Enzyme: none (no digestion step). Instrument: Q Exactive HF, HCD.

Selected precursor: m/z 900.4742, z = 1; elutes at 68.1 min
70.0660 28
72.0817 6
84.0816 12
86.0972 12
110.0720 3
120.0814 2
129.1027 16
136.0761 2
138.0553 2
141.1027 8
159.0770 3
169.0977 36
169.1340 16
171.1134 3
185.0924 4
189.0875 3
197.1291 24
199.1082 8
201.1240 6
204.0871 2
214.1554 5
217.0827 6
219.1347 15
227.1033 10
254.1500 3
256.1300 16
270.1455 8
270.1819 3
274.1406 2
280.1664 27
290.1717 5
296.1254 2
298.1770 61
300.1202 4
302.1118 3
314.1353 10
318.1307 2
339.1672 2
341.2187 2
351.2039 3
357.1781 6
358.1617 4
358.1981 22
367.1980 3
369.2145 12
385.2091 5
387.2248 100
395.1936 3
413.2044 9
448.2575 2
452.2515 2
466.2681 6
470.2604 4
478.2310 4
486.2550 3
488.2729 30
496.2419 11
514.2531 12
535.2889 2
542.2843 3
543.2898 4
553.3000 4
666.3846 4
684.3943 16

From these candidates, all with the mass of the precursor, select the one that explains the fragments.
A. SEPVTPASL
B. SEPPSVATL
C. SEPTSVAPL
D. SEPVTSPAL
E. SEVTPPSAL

The answer is A, SEPVTPASL.

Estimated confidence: 99%
Annotated peaks: 387.2248 = y4+, 298.1770 = int. PVT, 169.0977 = int. PA, 488.2729 = y5+, 70.0660 = immonium P, 280.1664 = int. PVT-H2O, 197.1291 = int. PV, 169.1340 = int. PV-CO, 256.1300 = int. PAS, 684.3943 = y7+, 219.1347 = y2+, 369.2145 = y4-H2O+, 86.0972 = immonium L/I, 514.2531 = b5+, 496.2419 = b5-H2O+, 227.1033 = int. EP, 314.1353 = b3+, 413.2044 = b4+, 141.1027 = int. PA-CO, 270.1455 = int. TPA, 199.1082 = int. TP, 201.1240 = y2-H2O+, 466.2681 = int. PVTPA, 217.0827 = b2+, 357.1781 = int. TPAS, 72.0817 = immonium V, 290.1717 = y3+, 385.2091 = a4+, 470.2604 = y5-H2O+, 666.3846 = y7-H2O+, 553.3000 = int. PVTPAS, 395.1936 = b4-H2O+, 486.2550 = a5+, 159.0770 = int. AS, 189.0875 = a2+, 171.1134 = int. TP-CO